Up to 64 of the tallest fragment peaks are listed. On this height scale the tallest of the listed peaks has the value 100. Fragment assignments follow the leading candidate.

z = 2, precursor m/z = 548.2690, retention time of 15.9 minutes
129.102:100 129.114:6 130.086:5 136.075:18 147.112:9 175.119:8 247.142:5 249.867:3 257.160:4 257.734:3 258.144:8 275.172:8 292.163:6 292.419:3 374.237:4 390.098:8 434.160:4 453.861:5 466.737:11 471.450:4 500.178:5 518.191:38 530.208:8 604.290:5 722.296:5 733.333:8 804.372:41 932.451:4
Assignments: y1 +K 147.112 | y2 +Q 275.172 | y3 +V 374.237 | y5 +DD 604.290 | y6 +E 733.333 | y7 +A 804.372 | y8 +K 932.451 | y8++ 466.737 | b2 +YK 292.163 | b6 722.296 | y1-H2O 129.102 | y1-NH3 130.086 | y2-H2O 257.160 | y2-NH3 258.144 | Y immonium 136.075
Peptide: YKAEDDVQK (prob. 99%)
Modifications: none
Molecular formula: C47H74N12O18
Calculated monoisotopic mass: 1094.5244 Da
Precursor error: -0.9 ppm
Share of listed intensity explained: 70%
Protein: Heat shock protein 70 (B6VD12)
Position in protein: 528-536
Precursor neutral mass: 1094.523 Da

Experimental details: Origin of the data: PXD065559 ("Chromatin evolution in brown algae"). Sample details: organism: Undaria pinnatifida; medium: Provasoli enriched seawater; extract: acid-extracted histones, in-gel trypsin digest; method: Orbitrap Astral, data-dependent acquisition. Enzymatic digestion was performed using trypsin. Peptide fragmentation: HCD.